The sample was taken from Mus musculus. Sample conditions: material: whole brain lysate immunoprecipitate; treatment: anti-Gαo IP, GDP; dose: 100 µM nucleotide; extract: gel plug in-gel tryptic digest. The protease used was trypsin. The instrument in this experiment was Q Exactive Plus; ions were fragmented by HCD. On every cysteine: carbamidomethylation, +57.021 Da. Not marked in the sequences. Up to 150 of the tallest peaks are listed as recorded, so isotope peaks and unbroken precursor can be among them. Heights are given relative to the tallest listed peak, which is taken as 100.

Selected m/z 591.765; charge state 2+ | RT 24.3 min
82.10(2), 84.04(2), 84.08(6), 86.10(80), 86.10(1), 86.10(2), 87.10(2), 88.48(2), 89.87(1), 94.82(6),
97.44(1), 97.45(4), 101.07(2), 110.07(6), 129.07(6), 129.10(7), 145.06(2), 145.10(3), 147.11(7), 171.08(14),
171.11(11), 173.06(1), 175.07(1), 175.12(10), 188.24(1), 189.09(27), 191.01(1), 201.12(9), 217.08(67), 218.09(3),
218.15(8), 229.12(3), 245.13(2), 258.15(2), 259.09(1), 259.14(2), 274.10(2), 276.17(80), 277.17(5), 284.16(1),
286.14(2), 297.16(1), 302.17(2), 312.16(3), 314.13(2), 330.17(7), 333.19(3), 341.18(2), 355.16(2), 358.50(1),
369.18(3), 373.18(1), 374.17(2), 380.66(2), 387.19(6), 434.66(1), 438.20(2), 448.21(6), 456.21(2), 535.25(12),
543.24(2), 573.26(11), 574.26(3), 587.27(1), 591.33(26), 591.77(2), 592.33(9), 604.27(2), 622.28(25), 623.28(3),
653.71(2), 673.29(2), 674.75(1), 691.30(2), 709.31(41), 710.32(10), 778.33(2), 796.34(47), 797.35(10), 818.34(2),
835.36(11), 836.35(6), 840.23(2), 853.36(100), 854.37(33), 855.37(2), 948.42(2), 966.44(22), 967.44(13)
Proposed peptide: TDLGSSSSGDTR (almost certain, 99%)
PTMs: none
Monoisotopic mass: 1181.5160 Da
Matched intensity: 80%
Backbone bonds with an ion: 9 of 11
Measured neutral mass: 1181.515 Da
Residues whose order the peaks leave open: T1-D2, G9-D10
Peak labels: 86.10 -> L/I immonium; 87.10 -> L/I immonium+i; 145.06 -> internal GS; 171.11 -> internal LG; 173.06 -> internal GD; 175.07 -> internal SS; 175.12 -> y1; 189.09 -> a2; 201.12 -> internal DL-CO; 217.08 -> b2; 218.09 -> b2+i; 229.12 -> internal DL; 258.15 -> internal LGS; 259.14 -> y2-NH3; 274.10 -> internal GDT; 276.17 -> y2; 277.17 -> y2+i; 286.14 -> internal DLG; 302.17 -> a3; 312.16 -> b3-H2O; 330.17 -> b3; 355.16 -> y7^2; 369.18 -> b4-H2O; 387.19 -> b4; 448.21 -> y4; 456.21 -> b5-H2O; 535.25 -> y5; 543.24 -> b6-H2O; 604.27 -> y6-H2O; 622.28 -> y6; 623.28 -> y6+i; 691.30 -> y7-H2O; 709.31 -> y7; 710.32 -> y7+i; 778.33 -> y8-H2O; 796.34 -> y8; 797.35 -> y8+i; 835.36 -> y9-H2O; 853.36 -> y9; 854.37 -> y9+i; 855.37 -> y9+2i; 966.44 -> y10; 967.44 -> y10+i